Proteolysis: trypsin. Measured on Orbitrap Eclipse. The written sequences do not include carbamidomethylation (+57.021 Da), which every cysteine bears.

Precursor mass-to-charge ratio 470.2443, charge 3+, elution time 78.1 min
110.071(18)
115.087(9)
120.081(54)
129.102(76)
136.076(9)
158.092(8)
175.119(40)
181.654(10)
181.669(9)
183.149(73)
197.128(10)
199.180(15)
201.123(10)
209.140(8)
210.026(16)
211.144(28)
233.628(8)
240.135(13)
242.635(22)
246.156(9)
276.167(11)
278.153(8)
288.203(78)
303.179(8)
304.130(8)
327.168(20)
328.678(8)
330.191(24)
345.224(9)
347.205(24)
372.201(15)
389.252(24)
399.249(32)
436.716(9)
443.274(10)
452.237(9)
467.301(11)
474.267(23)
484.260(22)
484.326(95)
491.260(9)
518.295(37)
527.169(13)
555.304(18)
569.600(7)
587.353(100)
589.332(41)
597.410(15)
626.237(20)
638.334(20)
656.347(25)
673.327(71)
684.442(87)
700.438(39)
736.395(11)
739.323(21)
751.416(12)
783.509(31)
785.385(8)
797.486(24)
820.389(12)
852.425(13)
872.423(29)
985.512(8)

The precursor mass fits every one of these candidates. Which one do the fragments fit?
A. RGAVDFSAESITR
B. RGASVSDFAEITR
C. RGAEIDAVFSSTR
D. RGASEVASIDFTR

Answer: B (RGASVSDFAEITR).

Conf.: confident, 99%
Peak annotations: 120.081: immonium F; 158.092: y1-17; 175.119: y1; 276.167: y2; 372.201: b4; 389.252: y3; 518.295: y4; 589.332: y5; 673.327: b7; 736.395: y6; 820.389: b8
Probable co-eluting peptide: AAPILADLR [z=2] - 240.135: b3; 288.203: y2; 474.267: y4; 587.353: y5; 700.438: y6; 797.486: y7